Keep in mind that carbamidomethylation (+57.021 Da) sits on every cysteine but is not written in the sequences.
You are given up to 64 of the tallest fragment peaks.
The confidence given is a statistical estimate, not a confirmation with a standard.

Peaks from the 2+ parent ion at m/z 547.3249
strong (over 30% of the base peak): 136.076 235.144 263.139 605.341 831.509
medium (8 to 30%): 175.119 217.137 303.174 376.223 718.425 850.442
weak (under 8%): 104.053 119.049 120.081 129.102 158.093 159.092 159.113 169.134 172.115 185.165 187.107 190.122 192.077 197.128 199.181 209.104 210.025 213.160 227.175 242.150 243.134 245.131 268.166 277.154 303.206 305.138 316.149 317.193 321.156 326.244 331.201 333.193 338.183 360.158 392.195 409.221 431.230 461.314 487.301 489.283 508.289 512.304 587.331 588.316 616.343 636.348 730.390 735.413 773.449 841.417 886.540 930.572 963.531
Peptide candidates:
  YVLLPVAYR (very strong)
Precursor mass error: +1.9 ppm | Explained intensity: 82% | Cleavages seen: 8 of 8 | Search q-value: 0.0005 | Source protein: Amino ABC transporter, permease, 3-TM region, His/Glu/Gln/Arg/opine family domain protein (C7S16_2118, A0AAW9D0D8) | Position in protein: 158-166 | Protein's organism: Burkholderia thailandensis
Labelled peaks:
175.119 → y1
338.183 → y2
409.221 → y3
508.289 → y4
605.341 → y5
303.174 → y5(2+)
718.425 → y6
831.509 → y7
930.572 → y8
263.139 → b2
376.223 → b3
158.093 → y1-17
321.156 → y2-17
392.195 → y3-17
588.316 → y5-17
245.131 → b2-18
235.144 → a2
169.134 → int PV-28
185.165 → int VL-28
197.128 → int PV
199.181 → int LL-28
213.160 → int VL
227.175 → int LL
268.166 → int PVA
326.244 → int VLL
431.230 → int PVAY
136.076 → imm. Y

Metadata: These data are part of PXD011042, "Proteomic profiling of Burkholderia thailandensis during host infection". The study's record names Homo sapiens and Burkholderia thailandensis. Recorded for this sample: extract: total lysate (input); fraction: gel band 9. The digest was prepared with trypsin. Run on Q Exactive.